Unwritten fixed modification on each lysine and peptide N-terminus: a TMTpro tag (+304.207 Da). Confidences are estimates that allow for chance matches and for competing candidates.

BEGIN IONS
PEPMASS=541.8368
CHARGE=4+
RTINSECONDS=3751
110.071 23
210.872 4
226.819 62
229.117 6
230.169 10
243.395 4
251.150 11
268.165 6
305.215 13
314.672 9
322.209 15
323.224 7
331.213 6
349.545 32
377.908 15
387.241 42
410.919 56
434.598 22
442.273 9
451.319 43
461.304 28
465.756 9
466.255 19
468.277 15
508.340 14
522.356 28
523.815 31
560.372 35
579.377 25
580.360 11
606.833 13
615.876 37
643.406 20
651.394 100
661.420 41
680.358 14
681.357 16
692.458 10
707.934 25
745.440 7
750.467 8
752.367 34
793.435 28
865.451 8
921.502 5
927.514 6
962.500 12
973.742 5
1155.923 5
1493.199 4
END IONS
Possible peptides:
1) HKGDLAAIVEAK 0.99
Precursor error: -0.8 ppm; Share of listed intensity explained: 48%; Bond coverage: 9 of 11; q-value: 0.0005; Protein: Bifunctional protein GlmU (glmU, Q6MHV9); Neutral mass: 2163.318 Da; Order taken from the database: K2-D4
Annotation: [(451.319, "y1 +K"), (522.356, "y2 +A"), (651.394, "y3 +E"), (750.467, "y4 +V"), (442.273, "b1 +H"), (523.815, "b4 2+ +KGD"), (349.545, "b4 3+"), (580.360, "b5 2+ +L"), (387.241, "b5 3+"), (615.876, "b6 2+ +A"), (410.919, "b6 3+"), (434.598, "b7 3+ +A"), (707.934, "b8 2+ +I"), (229.117, "internal DL"), (110.071, "immonium H"), (305.215, "intact tag")]

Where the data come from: The sample originates from Bdellovibrio bacteriovorus HD100. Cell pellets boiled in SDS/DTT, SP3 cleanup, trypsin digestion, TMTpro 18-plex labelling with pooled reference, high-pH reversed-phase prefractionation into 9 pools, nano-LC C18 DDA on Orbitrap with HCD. Sample conditions: strain: HD100 and K-12 MG1655; material: cell pellet; genotype: wild type; medium: Ca/HEPES buffer. Peptides were produced with trypsin as the protease. Note that the instrument was Orbitrap Fusion Lumos.